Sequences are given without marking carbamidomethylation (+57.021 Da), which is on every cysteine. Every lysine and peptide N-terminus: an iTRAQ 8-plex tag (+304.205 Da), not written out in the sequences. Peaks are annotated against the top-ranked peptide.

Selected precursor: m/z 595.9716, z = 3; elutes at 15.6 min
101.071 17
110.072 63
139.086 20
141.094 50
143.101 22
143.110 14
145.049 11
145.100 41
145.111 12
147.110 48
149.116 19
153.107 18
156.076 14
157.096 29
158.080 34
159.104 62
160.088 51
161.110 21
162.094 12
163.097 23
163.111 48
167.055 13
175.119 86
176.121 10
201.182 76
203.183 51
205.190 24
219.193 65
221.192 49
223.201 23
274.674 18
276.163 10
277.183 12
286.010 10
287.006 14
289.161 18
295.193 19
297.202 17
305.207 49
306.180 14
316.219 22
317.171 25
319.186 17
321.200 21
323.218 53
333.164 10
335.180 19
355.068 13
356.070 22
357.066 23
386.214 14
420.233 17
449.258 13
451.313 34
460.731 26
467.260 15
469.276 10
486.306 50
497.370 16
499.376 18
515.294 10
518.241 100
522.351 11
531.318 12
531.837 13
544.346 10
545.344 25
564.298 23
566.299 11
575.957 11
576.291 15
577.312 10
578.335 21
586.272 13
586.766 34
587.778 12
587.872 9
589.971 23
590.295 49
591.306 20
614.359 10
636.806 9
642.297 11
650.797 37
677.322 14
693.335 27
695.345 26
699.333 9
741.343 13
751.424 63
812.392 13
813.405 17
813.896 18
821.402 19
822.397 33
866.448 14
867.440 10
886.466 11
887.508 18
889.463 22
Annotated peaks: 175.119 (y1 +R), 276.163 (y2 +T), 486.306 (y4 +PL), 614.359 (y5 +Q), 751.424 (y6 +H), 866.448 (y7 +D), 274.674 (b2 2+ +SR), 460.731 (b5 2+ +PCD), 518.241 (b6 2+ +D), 586.766 (b7 2+ +H), 650.797 (b8 2+ +Q), 699.333 (b9 2+ +P), 469.276 (y4-NH3), 531.318 (b2-NH3), 642.297 (b8-NH3 2+), 589.971 (precursor-H2O 3+), 590.295 (precursor-NH3 3+), 101.071 (Imm-Q), 110.072 (Imm-H), 176.121 (y1 M+1)
What it could be: {"SRPCDDHQPLTR": 0.99}
PTMs: only the fixed ones | Molecular formula: C66[13C]7H120N25[15N]O24S | Calculated monoisotopic mass: 1784.8895 Da | Precursor error: +2.0 ppm | Protein's organism: Penaeus vannamei | Measured neutral mass: 1784.893 Da | Termini: one end was not made by the enzyme | Stretches of unproven order: S1-R2, P3-D5

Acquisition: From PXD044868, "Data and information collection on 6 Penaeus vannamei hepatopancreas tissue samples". The material is from Penaeus vannamei. The sample: material: hepatopancreas; treatment: white spot syndrome virus infection; time: 12 h post infection. Proteolysis was carried out with trypsin. Instrument: Q Exactive HF.